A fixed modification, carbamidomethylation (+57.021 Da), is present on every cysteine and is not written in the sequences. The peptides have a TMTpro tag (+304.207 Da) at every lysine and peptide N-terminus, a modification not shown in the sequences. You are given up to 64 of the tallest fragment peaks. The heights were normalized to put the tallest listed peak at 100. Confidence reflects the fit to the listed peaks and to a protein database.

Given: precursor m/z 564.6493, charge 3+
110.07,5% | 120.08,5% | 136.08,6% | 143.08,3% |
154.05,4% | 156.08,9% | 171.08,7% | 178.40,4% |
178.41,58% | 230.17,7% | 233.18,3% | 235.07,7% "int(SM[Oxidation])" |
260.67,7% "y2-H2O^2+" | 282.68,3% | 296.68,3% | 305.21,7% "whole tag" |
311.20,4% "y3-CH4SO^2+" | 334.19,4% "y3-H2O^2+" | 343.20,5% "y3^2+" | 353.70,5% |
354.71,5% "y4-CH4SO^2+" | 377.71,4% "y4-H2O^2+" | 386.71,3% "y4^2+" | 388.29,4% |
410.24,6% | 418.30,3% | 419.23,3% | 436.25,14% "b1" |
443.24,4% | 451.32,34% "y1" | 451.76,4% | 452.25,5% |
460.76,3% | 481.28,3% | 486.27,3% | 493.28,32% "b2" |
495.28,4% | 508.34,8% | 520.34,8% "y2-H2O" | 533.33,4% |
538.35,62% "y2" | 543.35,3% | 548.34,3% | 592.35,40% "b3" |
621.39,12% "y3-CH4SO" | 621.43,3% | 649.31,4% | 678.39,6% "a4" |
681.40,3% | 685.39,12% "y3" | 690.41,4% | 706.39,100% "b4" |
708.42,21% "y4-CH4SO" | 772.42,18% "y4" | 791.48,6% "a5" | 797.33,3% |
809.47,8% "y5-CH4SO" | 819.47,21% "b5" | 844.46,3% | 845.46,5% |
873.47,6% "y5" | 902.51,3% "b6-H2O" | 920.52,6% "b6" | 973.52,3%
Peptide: MGVNLTSM[Oxidation]SK, confident
Modifications: oxidation on M8; Chemical formula: C59[13C]14H128N14[15N]4O22S2; Theoretical neutral mass: 1690.9243 Da; Bonds covered: 9 of 9; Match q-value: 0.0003; From protein: Proliferating cell nuclear antigen (PCNA, P12004); Neutral mass: 1690.926 Da

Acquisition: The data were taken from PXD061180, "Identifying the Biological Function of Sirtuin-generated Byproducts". Taxonomy: Homo sapiens. Experimental condition: strain: HCT116; material: cell lysate; extract: soluble fraction after 48-58 °C heat gradient; multiplexed treatments: water control, O-acetyl-ADP-ribose, ADP-ribose, nicotinamide, NAD, AMP (1 mM each). Proteins were subjected to digestion with trypsin. Note that the data were acquired on Orbitrap Fusion Lumos with HCD fragmentation.